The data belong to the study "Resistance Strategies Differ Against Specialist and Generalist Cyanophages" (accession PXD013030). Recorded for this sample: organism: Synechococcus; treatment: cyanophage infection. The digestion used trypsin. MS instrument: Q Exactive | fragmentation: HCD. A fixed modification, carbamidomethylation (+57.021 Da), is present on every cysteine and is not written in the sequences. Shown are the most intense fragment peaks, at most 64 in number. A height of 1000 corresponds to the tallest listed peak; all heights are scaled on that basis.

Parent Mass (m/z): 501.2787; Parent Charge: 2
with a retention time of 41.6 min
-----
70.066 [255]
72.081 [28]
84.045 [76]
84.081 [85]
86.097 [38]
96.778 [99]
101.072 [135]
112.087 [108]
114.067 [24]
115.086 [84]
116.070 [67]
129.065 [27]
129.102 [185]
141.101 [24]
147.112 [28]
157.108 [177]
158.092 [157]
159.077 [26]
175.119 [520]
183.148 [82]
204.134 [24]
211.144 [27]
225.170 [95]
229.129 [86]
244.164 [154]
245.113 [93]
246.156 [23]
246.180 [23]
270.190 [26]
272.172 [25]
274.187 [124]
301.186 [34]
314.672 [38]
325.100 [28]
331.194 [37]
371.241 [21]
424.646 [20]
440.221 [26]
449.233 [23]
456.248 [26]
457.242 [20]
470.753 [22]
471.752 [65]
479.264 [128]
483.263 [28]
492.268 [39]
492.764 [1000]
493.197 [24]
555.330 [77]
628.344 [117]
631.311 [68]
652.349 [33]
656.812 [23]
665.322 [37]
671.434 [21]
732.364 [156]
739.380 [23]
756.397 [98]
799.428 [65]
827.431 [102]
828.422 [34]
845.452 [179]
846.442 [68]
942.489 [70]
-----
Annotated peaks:
* 175.119 = y1
* 246.156 = y2
* 631.311 = y5
* 732.364 = y6
* 845.452 = y7
* 270.190 = b2
* 371.241 = b3
* 628.344 = b5
* 314.672 = b5(2+)
* 756.397 = b6
* 827.431 = b7
* 157.108 = y1-H2O
* 158.092 = y1-NH3
* 229.129 = y2-NH3
* 828.422 = y7-NH3
* 483.263 = b4-NH3
* 739.380 = b6-NH3
* 492.268 = p-H2O(2+)
* 492.764 = p-NH3(2+)
* 84.045 = immonium E-H2O
* 86.097 = immonium L/I
* 101.072 = immonium Q
* 112.087 = immonium R-NH3
Top candidate: RITEQQAR [almost certain]
Mods: none
Formula: C40H72N16O14
Precursor mass error: +1.5 ppm
Intensity explained: 57%
Cleavages seen: 6 of 7
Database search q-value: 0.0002